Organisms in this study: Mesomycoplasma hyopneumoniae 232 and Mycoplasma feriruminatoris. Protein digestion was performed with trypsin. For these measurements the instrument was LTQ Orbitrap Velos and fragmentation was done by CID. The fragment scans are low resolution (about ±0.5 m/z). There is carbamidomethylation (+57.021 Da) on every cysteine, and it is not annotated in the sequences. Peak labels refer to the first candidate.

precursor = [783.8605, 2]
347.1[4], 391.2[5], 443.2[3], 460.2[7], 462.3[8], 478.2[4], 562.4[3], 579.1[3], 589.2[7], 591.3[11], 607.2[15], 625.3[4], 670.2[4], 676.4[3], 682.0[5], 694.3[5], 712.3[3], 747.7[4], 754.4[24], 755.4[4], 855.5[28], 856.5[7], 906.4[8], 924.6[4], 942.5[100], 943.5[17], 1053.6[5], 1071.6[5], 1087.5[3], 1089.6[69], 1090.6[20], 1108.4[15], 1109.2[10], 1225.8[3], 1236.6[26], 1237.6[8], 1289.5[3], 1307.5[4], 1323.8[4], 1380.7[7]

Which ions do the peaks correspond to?
y(3) +MLK 391.2
y(4) +A 462.3
y(5) +E 591.3
y(6) +Y 754.4
y(7) +T 855.5
y(8) +S 942.5
y(9) +F 1089.6
y(10) +F 1236.6
y(11) +S 1323.8
y(12) +G 1380.7
b(5) 478.2
b(6) +F 625.3
b(7) +S 712.3
b(12) 1307.5
y(8)-H2O 924.6
y(9)-H2O 1071.6
b(5)-H2O 460.2
b(6)-H2O 607.2
b(7)-H2O 694.3
b(10)-H2O 1087.5
b(12)-H2O 1289.5
y(7) M+1 856.5
y(8) M+1 943.5
y(9) M+1 1090.6
y(10) M+1 1237.6

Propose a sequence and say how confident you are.
#1 GEGSFFSTYEAMLK	99%